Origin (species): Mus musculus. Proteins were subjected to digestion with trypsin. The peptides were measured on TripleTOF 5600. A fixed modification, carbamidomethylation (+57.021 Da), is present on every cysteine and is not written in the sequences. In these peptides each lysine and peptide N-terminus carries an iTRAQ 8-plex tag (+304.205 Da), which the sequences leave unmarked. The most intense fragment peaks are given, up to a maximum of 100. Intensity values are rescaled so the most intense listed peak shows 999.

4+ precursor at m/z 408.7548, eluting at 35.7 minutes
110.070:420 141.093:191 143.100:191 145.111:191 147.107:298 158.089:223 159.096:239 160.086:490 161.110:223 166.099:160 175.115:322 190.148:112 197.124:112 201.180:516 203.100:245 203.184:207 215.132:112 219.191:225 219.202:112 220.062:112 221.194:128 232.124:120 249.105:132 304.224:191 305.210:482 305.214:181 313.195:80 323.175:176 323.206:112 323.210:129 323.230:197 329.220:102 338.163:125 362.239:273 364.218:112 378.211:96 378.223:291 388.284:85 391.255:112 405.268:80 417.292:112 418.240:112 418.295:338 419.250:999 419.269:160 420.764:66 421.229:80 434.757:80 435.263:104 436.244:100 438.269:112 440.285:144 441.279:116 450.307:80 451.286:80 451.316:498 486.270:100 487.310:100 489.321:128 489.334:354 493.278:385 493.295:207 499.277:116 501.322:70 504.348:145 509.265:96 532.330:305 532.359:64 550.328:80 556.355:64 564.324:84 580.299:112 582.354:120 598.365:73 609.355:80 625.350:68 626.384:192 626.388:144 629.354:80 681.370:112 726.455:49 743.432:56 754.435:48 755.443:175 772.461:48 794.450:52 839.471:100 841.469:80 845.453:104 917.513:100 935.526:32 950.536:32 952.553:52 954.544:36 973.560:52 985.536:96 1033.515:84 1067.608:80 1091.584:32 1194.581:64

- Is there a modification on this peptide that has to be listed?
  Negative.

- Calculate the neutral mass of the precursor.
  1630.990 Da. Working: subtract the proton mass 1.00728 from the m/z, then multiply by 4.

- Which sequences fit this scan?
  {"LAHEIEALK": "99%"}

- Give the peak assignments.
  451.316 is y1; 305.210 is cleaved tag; 110.070 is imm(H); 489.334 is b2; 418.295 is b1; 378.223 is b4^2; 755.443 is b4; 626.388 is b3; 499.277 is b6^2; 434.757 is b5^2

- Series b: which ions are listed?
  b1, b2, b3, b4, b5 and b6.

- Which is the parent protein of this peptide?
  Nardilysin (Nrdc, Q8BHG1), residues 1064 to 1072.